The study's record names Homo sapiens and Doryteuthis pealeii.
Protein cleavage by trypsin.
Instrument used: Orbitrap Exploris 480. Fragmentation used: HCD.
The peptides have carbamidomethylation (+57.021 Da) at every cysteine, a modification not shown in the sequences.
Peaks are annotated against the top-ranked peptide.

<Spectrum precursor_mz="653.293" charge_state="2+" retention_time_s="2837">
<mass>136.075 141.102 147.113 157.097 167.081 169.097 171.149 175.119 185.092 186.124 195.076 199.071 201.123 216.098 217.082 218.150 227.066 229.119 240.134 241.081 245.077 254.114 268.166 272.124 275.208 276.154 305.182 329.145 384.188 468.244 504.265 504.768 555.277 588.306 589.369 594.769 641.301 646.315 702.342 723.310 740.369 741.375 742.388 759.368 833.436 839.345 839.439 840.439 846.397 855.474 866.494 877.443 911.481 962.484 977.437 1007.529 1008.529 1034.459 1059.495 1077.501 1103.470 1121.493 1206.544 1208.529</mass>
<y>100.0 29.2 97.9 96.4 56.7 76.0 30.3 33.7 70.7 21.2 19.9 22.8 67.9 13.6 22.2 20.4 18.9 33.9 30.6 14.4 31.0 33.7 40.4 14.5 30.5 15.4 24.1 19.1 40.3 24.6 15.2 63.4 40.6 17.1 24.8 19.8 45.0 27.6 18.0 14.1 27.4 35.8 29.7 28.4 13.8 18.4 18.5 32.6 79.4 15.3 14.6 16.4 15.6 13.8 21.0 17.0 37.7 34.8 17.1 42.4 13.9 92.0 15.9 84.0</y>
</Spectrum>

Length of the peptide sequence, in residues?
13 residues in total.

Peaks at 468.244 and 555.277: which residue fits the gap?
The difference is 87.033, which corresponds to serine (S), residue mass 87.032.

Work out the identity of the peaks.
y1 +K 147.113, y2 +A 218.150, y3 +S 305.182, y4 +Y 468.244, y5 +S 555.277, y6 +F 702.342, y7 +G 759.368, y8 +S 846.397, y9 +M 977.437, y10 +G 1034.459, y11 +S 1121.493, y12 +S 1208.529, b2 +PS 185.092, b3 +S 272.124, b4 +G 329.145, y2-NH3 201.123, b2-H2O 167.081, b3-H2O 254.114, a2 157.097, imm Y 136.075

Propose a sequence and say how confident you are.
* PSSGMSGFSYSAK | 99%

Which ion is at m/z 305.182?
That's y3 at m/z 305.182, in other words the last 3 residues (SAK), charge 1+.

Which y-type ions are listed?
y1, y2, y3, y4, y5, y6, y7, y8, y9, y10, y11 and y12.